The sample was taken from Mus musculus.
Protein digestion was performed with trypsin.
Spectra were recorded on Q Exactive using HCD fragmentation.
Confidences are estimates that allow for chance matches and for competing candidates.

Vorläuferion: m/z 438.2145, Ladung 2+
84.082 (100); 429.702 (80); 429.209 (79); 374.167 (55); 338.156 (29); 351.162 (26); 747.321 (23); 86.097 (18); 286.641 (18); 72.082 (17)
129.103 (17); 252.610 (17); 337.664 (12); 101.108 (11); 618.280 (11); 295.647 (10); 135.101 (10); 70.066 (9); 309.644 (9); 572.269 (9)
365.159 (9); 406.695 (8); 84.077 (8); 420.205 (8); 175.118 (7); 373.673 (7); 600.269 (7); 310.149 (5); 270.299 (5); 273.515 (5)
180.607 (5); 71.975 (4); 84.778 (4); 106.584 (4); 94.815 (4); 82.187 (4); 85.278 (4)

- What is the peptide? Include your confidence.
  KEQGEER
Confidence: 90%

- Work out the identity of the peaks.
  84.082 Imm-K-NH3
101.108 a(1)
175.118 y(1)
286.641 b(5)++
309.644 y(5)++
310.149 y(5)++ M+1
351.162 b(6)++
365.159 y(6)-H2O++
374.167 y(6)++
429.209 parent-H2O++
429.702 parent-NH3++
572.269 b(5)
600.269 y(5)-H2O
618.280 y(5)
747.321 y(6)